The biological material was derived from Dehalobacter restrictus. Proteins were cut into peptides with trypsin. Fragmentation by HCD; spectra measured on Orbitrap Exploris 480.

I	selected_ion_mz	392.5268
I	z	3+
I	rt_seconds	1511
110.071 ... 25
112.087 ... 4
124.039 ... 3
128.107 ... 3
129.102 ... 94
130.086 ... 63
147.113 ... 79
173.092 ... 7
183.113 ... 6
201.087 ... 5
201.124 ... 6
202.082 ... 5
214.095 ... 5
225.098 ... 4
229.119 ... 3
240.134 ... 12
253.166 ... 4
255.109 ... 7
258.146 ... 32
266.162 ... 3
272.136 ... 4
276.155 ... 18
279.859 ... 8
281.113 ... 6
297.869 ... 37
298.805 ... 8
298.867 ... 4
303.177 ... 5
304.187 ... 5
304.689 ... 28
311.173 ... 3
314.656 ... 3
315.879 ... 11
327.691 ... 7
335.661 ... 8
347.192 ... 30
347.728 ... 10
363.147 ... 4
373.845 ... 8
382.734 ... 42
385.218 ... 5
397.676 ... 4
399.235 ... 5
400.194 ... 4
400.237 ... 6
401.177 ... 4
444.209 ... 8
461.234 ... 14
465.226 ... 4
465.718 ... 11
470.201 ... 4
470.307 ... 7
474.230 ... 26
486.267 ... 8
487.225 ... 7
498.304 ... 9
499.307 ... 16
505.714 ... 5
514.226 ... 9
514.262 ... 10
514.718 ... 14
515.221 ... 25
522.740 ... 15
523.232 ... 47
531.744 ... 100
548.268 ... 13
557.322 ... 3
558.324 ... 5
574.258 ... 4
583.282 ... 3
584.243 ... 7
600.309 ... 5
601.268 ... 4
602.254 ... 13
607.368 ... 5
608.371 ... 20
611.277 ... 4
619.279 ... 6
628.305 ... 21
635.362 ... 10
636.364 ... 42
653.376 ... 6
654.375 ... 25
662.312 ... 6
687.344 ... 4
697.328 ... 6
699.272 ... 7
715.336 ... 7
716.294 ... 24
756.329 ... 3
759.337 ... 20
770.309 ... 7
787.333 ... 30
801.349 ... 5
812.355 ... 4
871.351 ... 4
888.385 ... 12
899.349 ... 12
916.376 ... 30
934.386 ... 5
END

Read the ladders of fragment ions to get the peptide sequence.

Charge 3+ and m/z 392.5268 put the neutral mass of the precursor at 1174.559 Da.

Take water plus a proton (19.018) as the start and read the y series from the C-terminus:
y1 147.113: +128.095 = K
y2 276.155: +129.042 = E
y3 347.192: +71.037 = A
y4 461.234: +114.042 = N
y5 548.268: +87.034 = S
y6 662.312: +114.044 = N
MH+ - last y ion: 513.25 = a gap of unknown composition

The b series is read from the N-terminus and starts from a proton (1.007):
b2 229.119: +228.112 = possibly D + L/I, or E + V, or M + P
b3 385.218: +156.099 = R
b4 514.262: +129.044 = E
b5 628.305: +114.043 = N
b6 715.336: +87.031 = S

Sequence with mass gaps: [228.112 Da]RENSNAEK.

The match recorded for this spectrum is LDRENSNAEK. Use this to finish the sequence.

228.112 = LD (calculated 228.111)
Its calculated mass is 1174.558 Da, and the precursor gives 1174.559.

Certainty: 99%
Explained peaks:
* 147.113 = y(1)
* 276.155 = y(2)
* 347.192 = y(3)
* 461.234 = y(4)
* 548.268 = y(5)
* 662.312 = y(6)
* 474.230 = y(8) 2+
* 531.744 = y(9) 2+
* 229.119 = b(2)
* 385.218 = b(3)
* 514.262 = b(4)
* 628.305 = b(5)
* 314.656 = b(5) 2+
* 715.336 = b(6)
* 129.102 = y(1)-H2O
* 130.086 = y(1)-NH3
* 258.146 = y(2)-H2O
* 444.209 = y(4)-NH3
* 465.226 = y(8)-H2O 2+
* 465.718 = y(8)-NH3 2+
* 522.740 = y(9)-H2O 2+
* 523.232 = y(9)-NH3 2+
* 611.277 = b(5)-NH3
* 697.328 = b(6)-H2O
* 812.355 = b(7)-NH3
* 201.124 = a(2)
* 486.267 = a(4)
* 600.309 = a(5)
* 687.344 = a(6)
* 400.194 = internal REN
* 401.177 = internal DRE
* 487.225 = internal RENS
* 515.221 = internal DREN
* 112.087 = imm. R-NH3